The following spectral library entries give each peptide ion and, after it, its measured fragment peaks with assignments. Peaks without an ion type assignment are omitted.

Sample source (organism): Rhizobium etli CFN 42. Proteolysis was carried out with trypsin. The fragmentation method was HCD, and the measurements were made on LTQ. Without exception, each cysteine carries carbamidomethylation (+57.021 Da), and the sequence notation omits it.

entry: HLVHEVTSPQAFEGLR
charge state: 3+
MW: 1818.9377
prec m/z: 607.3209
m/z (Th) | height | assignment
110.072 | 0.123 | imm H
175.119 | 0.111 | y1
185.093 | 0.073 | int SP
198.124 | 0.071 | int PQ-CO
223.156 | 0.086 | a2
226.119 | 0.233 | int PQ
244.143 | 0.110 | b4²⁺
251.151 | 0.156 | b2
297.157 | 0.077 | int PQA
308.664 | 0.604 | b5²⁺
345.225 | 0.230 | y3
350.219 | 0.086 | b3
358.199 | 0.290 | b6²⁺
366.178 | 0.078 | int VHE
399.717 | 0.309 | b7-H2O²⁺
408.723 | 0.158 | b7²⁺
443.233 | 0.222 | b8-H2O²⁺
450.733 | 0.204 | y8-NH3²⁺
452.239 | 0.131 | b8²⁺
459.247 | 0.766 | y8²⁺
474.268 | 0.169 | y4
487.279 | 0.171 | b4
491.760 | 0.067 | b9-H2O²⁺
502.762 | 0.084 | y9²⁺
564.795 | 0.075 | b10²⁺
600.312 | 0.058 | b11²⁺
616.322 | 0.312 | b5
621.337 | 0.439 | y5
692.374 | 0.763 | y6
715.390 | 0.249 | b6
798.427 | 0.101 | b7-H2O
803.407 | 0.183 | y7-NH3
816.437 | 0.078 | b7
820.432 | 0.318 | y7
885.459 | 0.173 | b8-H2O
900.462 | 0.057 | y8-NH3
903.471 | 0.226 | b8
917.485 | 1.000 | y8
1004.517 | 0.296 | y9
1105.566 | 0.334 | y10
Match confidence: 99%

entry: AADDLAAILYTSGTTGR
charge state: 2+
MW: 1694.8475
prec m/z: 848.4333
m/z (Th) | height | assignment
136.076 | 0.114 | imm Y
175.119 | 0.243 | y1
229.118 | 0.066 | int DL
258.110 | 0.069 | b3
300.156 | 0.085 | int DLA
371.193 | 0.088 | int DLAA
373.136 | 0.168 | b4
415.184 | 0.093 | int ADDL
458.225 | 0.104 | a5
486.220 | 0.187 | b5
491.258 | 0.109 | y5
539.247 | 0.068 | b6-H2O
557.257 | 0.210 | b6
578.289 | 0.139 | y6
610.280 | 0.067 | b7-H2O
628.295 | 0.226 | b7
679.338 | 0.261 | y7
741.378 | 0.115 | b8
842.402 | 0.755 | y8
955.486 | 1.000 | y9
1050.566 | 0.122 | y10-H2O
1068.573 | 0.603 | y10
1139.609 | 0.677 | y11
1210.646 | 0.658 | y12
Match confidence: 99%